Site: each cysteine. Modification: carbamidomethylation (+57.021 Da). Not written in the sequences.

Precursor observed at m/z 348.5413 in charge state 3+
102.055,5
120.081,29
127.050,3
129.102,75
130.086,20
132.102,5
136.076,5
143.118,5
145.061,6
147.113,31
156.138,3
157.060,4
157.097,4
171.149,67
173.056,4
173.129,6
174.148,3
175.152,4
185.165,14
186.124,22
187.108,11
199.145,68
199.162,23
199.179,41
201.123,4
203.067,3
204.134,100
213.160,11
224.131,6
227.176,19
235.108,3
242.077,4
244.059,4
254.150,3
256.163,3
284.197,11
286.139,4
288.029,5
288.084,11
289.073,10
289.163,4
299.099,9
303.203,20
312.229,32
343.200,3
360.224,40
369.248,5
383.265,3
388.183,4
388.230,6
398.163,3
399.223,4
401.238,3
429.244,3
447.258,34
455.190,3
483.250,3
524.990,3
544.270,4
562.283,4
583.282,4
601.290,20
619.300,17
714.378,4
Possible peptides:
- VVLIGDSGVGK (confidence 95%)
Matched intensity: 79%
Measured neutral mass: 1042.602 Da
Fragment ions: 127.050 (SG-H2O internal), 129.102 (y1-H2O), 130.086 (y1-NH3), 145.061 (SG internal), 147.113 (y1), 157.097 (GV internal), 171.149 (a2), 173.056 (GD internal), 185.165 (VL-CO internal), 186.124 (y2-H2O), 187.108 (y2-NH3), 199.145 (b2), 199.179 (LI-CO internal), 203.067 (DS internal), 204.134 (y2), 213.160 (VL internal), 224.131 (y5++), 227.176 (LI internal), 284.197 (LIG internal), 286.139 (IGD internal), 303.203 (y3), 312.229 (b3), 343.200 (y4-NH3), 360.224 (y4), 383.265 (VLIG internal), 399.223 (LIGD internal), 429.244 (y5-H2O), 447.258 (y5), 544.270 (y6-H2O), 562.283 (y6), 601.290 (y7-H2O), 619.300 (y7), 714.378 (y8-H2O)

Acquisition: Organism of origin: Homo sapiens. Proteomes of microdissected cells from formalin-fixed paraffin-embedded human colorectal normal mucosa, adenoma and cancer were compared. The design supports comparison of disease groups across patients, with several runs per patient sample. The sample: material: colorectal tissue, microdissected cells (FFPE); clinical group: normal mucosa. Protease used: trypsin. Fragmentation | HCD.